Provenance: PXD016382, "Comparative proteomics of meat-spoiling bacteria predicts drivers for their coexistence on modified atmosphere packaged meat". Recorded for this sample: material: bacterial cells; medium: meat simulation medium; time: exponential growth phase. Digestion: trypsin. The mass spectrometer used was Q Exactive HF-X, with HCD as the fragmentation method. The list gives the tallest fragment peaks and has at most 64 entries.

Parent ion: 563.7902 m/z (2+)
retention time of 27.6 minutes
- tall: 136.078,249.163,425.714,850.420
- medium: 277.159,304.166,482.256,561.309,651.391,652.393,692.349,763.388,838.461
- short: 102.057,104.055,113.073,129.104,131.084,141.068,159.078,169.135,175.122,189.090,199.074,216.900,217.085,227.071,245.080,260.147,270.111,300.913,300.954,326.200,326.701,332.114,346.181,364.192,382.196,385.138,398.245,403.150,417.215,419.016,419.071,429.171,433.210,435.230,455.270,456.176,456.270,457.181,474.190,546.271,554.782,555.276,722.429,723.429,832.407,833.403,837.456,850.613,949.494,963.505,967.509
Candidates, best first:
1. YISAMKEER - 0.99
Chemical formula: C48H79N13O16S; Calculated monoisotopic mass: 1125.5488 Da; Share of listed intensity explained: 69%; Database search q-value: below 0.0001; Order not shown by the fragments: none
Assigned peaks: y1 (175.12), y2 (304.17), y3 (433.21), y4 (561.31), y5 (692.35), y6 (763.39), y6^2+ (382.20), y7 (850.42), y7^2+ (425.71), y8 (963.51), y8^2+ (482.26), b2 (277.16), b3 (364.19), b4 (435.23), y7-18 (832.41), b3-18 (346.18), b4-18 (417.22), a2 (249.16), parent-18^2+ (554.78), parent-17^2+ (555.28), internal MK (260.15), imm E (102.06), imm M (104.06), imm Y (136.08)
Probably co-isolated: ASEDAPVGPGPK (2+, m/z 562.79): b2 (159.08), y4 (398.25), b4 (403.15), y5 (455.27), b5 (474.19), y7 (651.39), y8 (722.43), y9 (837.46)